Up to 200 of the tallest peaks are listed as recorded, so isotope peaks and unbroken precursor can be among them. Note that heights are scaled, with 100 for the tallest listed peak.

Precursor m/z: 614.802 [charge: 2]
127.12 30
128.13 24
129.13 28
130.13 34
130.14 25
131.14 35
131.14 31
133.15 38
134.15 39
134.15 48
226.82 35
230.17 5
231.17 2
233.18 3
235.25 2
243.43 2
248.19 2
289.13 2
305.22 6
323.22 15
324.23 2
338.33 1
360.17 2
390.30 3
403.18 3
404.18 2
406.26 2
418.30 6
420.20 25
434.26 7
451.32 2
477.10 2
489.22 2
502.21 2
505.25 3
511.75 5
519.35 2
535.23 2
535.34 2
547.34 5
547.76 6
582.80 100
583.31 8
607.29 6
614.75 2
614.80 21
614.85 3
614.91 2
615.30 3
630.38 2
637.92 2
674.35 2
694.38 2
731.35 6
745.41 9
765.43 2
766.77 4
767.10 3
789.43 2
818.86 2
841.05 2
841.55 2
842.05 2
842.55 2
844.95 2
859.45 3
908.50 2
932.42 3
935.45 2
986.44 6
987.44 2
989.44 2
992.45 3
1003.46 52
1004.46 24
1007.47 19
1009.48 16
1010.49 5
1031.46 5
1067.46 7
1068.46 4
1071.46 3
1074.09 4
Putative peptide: (tmtpro)-ELM(ox)DNMR (confidence 90%)
Modifications: a TMTpro tag on the N-terminus and oxidation on M3
Elemental formula: C43[13C]7H86N12[15N]2O17S2
Calculated mass: 1227.5912 Da
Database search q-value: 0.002
Precursor neutral mass: 1227.589 Da
Fragment assignments: reporter at 127.12, reporter at 128.13, reporter at 129.13, reporter at 130.13, reporter at 130.14, reporter at 131.14, reporter at 131.14, reporter at 133.15, reporter at 134.15, reporter at 134.15, y2-NH3 at 289.13, tag ion at 305.22, y3-NH3 at 403.18, a1 at 406.26, y3 at 420.20, b1 at 434.26, a2 at 519.35, y4 at 535.23, b2 at 547.34, prec-CH4SO^2+ at 582.80, prec-CH4SO^2+ isotope at 583.31, prec^2+ at 614.80, prec^2+ isotope at 615.30, b3-CH4SO at 630.38, b3 at 694.38, y6-CH4SO at 731.35, b5-CH4SO at 859.45

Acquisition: Protein digestion was performed with trypsin. Run on Orbitrap Fusion Lumos.